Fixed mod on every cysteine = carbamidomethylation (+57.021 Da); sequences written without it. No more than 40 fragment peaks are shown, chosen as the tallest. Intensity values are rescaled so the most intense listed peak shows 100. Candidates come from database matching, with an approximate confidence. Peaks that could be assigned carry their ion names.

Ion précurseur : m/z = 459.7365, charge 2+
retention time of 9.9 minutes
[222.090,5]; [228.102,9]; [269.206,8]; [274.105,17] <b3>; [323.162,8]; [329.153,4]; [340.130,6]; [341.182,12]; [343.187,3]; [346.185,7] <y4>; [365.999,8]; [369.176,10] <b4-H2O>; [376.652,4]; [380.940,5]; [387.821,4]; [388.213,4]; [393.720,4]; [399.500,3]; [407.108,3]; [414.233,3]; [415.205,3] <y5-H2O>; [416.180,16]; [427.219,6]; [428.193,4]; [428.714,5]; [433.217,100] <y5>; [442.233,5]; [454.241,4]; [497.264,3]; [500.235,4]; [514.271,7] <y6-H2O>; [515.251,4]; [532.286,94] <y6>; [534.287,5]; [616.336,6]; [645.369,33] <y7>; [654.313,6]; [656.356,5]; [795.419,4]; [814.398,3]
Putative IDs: {"DGTLVSGGGR": 0.90}
PTMs: none | Molecular formula: C36H63N13O15 | Error: +1.9 ppm | Share of listed intensity explained: 61% | Bond coverage: 4 of 9 | Precursor neutral mass: 917.458 Da

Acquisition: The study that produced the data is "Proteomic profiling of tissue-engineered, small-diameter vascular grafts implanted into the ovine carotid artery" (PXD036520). Sample source (organism): Ovis aries. Proteomic profiling of biodegradable small-diameter tissue-engineered vascular grafts explanted from the sheep carotid artery after long-term implantation, to find molecular signatures of graft remodelling or failure. Grafts are compared with intact contralateral carotid arteries from the same animals. Peptides were generated by digestion with trypsin. The instrument in this experiment was timsTOF Pro.